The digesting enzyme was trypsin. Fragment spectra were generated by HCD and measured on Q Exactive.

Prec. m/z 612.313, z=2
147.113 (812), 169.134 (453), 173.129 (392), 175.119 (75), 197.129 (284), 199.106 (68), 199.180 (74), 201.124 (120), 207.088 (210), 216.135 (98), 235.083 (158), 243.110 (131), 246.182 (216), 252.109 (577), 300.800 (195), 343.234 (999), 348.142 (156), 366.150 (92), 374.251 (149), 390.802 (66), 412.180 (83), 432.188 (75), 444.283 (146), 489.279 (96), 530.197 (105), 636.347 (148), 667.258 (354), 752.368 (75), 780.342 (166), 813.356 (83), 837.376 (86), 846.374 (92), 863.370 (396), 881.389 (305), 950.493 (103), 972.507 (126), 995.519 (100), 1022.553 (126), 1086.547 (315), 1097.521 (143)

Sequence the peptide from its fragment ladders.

For the precursor at m/z 612.313 in charge state 2+, the neutral mass is 1222.611 Da.

The y ladder begins at 19.018 (water plus a proton) and is read from the C-terminus:
y1 147.113: +128.095 = K
y2 246.182: +99.069 = V
y3 343.234: +97.052 = P
y4 444.283: +101.049 = T
y ion 972.507: +528.224 = an unresolved gap
From the last y ion to the whole peptide (MH+): 251.11 = a gap (could be H + N, in either order)

The b series is read from the N-terminus and starts from a proton (1.007):
b2 252.109: +251.102 = a gap (could be H + N, in either order)
b3 366.150: +114.041 = N
b5 667.258: +301.108 = a gap (could be D + W, in either order)
b6 780.342: +113.084 = L/I
b7 881.389: +101.047 = T
From: last b ion; to: whole peptide (MH+ - H2O); difference: 324.22 = an unresolved gap

These steps get as far as [251.102]N[301.108]LTPVK, leaving the gaps open. I and L are not distinguished.

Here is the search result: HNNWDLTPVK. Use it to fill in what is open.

- HN: calculated 251.102, observed 251.102
- WD: calculated 301.106, observed 301.108
Peptide mass: 1222.609 Da (calculated).

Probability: 99%
Interpreted peaks:
147.113  y1
169.134  internal-PV-CO
197.129  internal-PV
199.106  internal-TP
235.083  b2-NH3
246.182  y2
252.109  b2
343.234  y3
348.142  b3-H2O
366.150  b3
444.283  y4
530.197  internal-NNWD
667.258  b5
780.342  b6
881.389  b7
972.507  y8